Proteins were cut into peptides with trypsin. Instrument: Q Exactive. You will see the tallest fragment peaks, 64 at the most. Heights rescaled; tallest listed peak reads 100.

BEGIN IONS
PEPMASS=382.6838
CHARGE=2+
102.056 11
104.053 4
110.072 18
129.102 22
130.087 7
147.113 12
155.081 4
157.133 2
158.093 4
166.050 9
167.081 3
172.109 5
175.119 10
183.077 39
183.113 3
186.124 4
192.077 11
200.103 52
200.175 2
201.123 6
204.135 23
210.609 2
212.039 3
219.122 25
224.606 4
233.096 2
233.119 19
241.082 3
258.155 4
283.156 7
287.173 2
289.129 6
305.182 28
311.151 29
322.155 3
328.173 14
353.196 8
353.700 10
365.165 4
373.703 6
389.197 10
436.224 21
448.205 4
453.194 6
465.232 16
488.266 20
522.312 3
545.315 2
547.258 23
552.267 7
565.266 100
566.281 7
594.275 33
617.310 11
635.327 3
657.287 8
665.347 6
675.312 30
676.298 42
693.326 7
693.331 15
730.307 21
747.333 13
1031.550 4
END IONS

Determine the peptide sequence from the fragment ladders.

Charge 2+ and m/z 382.6838 put the neutral mass of the precursor at 763.353 Da.

Beginning at water plus a proton (19.018), read the y ions from the C-terminus:
y1 147.113: +128.095 = K
y2 204.135: +57.022 = G
y3 305.182: +101.047 = T
y4 436.224: +131.042 = M
y5 565.266: +129.042 = E
y6 693.326: +128.060 = Q
Interval from the last y ion to the full peptide (MH+): 71.03 = A

Answer: the peptide is AQEMTGK, with calculated mass 763.353 Da.

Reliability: near certain, 99%
Assignments: 102.056 [imm(E)]; 104.053 [imm(M)]; 129.102 [y1-H2O]; 130.087 [y1-NH3]; 147.113 [y1]; 172.109 [a2]; 183.077 [b2-NH3]; 186.124 [y2-H2O]; 200.103 [b2]; 204.135 [y2]; 233.096 [int. MT]; 287.173 [y3-H2O]; 305.182 [y3]; 436.224 [y4]; 547.258 [y5-H2O]; 565.266 [y5]; 675.312 [y6-H2O]; 676.298 [y6-NH3]; 693.326 [y6]